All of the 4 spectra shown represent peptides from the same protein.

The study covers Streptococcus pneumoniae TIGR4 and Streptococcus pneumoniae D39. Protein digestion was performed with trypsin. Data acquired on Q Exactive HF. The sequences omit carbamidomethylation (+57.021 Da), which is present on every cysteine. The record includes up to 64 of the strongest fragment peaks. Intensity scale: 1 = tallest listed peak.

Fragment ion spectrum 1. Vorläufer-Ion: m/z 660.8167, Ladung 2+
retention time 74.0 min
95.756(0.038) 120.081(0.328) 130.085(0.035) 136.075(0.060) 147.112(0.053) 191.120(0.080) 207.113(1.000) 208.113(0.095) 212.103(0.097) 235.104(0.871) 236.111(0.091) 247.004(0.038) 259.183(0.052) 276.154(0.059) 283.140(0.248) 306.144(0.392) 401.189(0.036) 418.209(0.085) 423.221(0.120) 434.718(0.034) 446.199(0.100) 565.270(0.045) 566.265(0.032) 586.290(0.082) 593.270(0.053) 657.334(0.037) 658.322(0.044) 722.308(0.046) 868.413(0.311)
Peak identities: y(1) +K (147.112) | y(2) +E (276.154) | y(3) +F (423.221) | y(4) +Y (586.290) | y(7) +PNA (868.413) | y(7)++ (434.718) | b(2) +SF (235.104) | b(3) +A (306.144) | y(1)-NH3 (130.085) | a(2) (207.113) | internal PN (212.103) | internal PNA (283.140) | internal PNAY (446.199) | internal PNAYF (593.270) | internal PNAYFE (722.308) | immonium F (120.081) | immonium Y (136.075)
Likeliest peptide: SFAFPNAYFEK [99%]

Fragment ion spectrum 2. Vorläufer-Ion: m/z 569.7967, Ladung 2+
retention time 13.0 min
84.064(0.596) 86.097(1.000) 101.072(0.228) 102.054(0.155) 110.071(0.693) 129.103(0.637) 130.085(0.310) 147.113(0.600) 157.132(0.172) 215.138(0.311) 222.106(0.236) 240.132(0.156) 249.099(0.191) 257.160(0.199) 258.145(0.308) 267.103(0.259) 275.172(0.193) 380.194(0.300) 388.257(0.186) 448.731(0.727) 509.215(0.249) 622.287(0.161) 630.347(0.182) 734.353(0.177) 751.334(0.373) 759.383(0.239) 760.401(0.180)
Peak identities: y(1) +K (147.113) | y(2) +Q (275.172) | y(3) +L (388.257) | y(5) +NQ (630.347) | y(7)++ +HE (448.731) | b(3) +LEH (380.194) | b(6) +ENQ (751.334) | y(1)-H2O (129.103) | y(1)-NH3 (130.085) | y(2)-H2O (257.160) | y(2)-NH3 (258.145) | a(2) (215.138) | immonium L/I (86.097) | immonium Q (101.072) | immonium E (102.054) | immonium H (110.071)
Likeliest peptide: LEHENQLQK [99%]

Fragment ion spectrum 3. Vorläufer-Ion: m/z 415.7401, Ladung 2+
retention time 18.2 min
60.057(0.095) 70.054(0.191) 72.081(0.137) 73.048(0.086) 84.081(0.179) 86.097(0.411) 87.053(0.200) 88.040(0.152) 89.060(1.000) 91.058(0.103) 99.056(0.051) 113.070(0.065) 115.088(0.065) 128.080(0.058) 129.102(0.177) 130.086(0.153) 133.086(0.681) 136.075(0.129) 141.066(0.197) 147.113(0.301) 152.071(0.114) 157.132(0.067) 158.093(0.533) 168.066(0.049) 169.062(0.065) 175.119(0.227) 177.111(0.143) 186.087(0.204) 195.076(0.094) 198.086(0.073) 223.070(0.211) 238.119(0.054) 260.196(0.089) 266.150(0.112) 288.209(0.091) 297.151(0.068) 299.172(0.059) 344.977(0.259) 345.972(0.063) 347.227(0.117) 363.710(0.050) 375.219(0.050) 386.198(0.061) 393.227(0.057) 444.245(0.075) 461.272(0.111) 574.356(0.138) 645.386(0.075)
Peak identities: y(1) +K (147.113) | y(2) +L (260.196) | y(3) +S (347.227) | y(4) +N (461.272) | y(5) +L (574.356) | b(2) +NA (186.087) | y(1)-H2O (129.102) | y(1)-NH3 (130.086) | y(4)-NH3 (444.245) | b(2)-NH3 (169.062) | a(2) (158.093) | internal ALN (299.172) | immonium K-NH3 (84.081) | immonium L/I (86.097)
Likeliest peptide: NAALNSLK [99%]

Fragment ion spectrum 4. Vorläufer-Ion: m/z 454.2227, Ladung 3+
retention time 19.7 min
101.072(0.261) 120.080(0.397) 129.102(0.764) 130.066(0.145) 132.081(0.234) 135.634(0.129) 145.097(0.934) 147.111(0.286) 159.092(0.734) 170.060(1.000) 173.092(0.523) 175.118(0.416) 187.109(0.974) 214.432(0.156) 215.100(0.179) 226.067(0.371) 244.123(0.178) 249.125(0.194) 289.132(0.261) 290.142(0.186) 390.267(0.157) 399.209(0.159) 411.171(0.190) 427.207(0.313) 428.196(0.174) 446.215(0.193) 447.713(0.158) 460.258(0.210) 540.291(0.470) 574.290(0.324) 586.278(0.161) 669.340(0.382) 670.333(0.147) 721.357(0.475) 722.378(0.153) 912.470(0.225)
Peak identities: y(1) +R (175.118) | y(2) +D (290.142) | y(3) +H (427.207) | y(4) +L (540.291) | y(5) +E (669.340) | y(6)++ +K (399.209) | y(7) +D (912.470) | b(2) +TA (173.092) | y(9)-NH3++ (586.278) | a(2) (145.097) | immonium F (120.080)
Likeliest peptide: TAEFDKELHDR [99%]

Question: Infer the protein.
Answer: Serine/threonine-protein kinase MRCK beta (SPD_1072, A0A0H2ZNJ9, Streptococcus pneumoniae).

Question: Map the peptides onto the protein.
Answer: TAEFDKELHDR (29-39), LEHENQLQK (114-122), SFAFPNAYFEK (199-209), NAALNSLK (317-324).

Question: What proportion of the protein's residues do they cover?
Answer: The peptides include 39 of the 424 residues of the protein (9%).